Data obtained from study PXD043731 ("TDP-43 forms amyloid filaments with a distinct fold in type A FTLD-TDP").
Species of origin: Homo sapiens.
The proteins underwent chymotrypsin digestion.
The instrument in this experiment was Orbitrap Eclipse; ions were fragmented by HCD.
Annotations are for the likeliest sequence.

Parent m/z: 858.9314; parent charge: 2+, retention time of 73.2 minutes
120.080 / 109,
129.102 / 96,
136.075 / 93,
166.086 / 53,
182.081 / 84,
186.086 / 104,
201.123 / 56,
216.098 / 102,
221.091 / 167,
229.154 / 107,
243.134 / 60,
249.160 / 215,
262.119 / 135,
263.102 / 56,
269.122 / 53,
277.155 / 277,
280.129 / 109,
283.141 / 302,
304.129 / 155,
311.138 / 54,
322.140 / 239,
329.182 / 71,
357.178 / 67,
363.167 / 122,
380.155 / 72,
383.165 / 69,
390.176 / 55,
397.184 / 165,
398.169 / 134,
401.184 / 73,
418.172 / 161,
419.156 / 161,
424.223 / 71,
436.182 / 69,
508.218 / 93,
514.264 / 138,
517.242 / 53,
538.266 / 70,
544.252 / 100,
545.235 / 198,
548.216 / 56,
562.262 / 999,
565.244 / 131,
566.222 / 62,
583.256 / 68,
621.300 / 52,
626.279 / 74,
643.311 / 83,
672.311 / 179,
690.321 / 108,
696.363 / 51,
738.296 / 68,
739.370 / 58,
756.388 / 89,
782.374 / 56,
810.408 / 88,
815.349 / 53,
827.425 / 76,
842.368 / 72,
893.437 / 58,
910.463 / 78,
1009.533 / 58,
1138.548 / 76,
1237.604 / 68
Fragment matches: {"y1": 166.086, "y2": 280.129, "y5": 562.262, "y6": 690.321, "b2": 186.086, "b5": 514.264, "b6": 643.311, "b7": 756.388, "b8": 827.425, "y2-18": 262.119, "y2-17": 263.102, "y3-18": 390.176, "y5-17": 545.235, "b3-18": 269.122, "b4-18": 383.165, "b6-17": 626.279, "b7-17": 739.370, "b8-17": 810.408, "b9-18": 910.463, "b10-18": 1009.533, "QPG internal": 283.141, "TNI internal": 329.182, "NIE internal": 357.178, "PGQN internal": 397.184, "immonium F": 120.080}
Candidates, best first:
#1 NATNIELATVQPGQNF, 0.99
PTMs: none
Calculated monoisotopic mass: 1715.8479 Da
Mass error: +0.2 ppm
Cleavages seen: 9 of 15
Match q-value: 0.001
Source protein: Proteasome subunit alpha type-5 (PSMA5, P28066)
Location: 211-226
Species: Homo sapiens
Observed mass: 1715.848 Da
Order not fixed by the main ion series: N1-A2, T3-I5, T9-V10, P12-Q14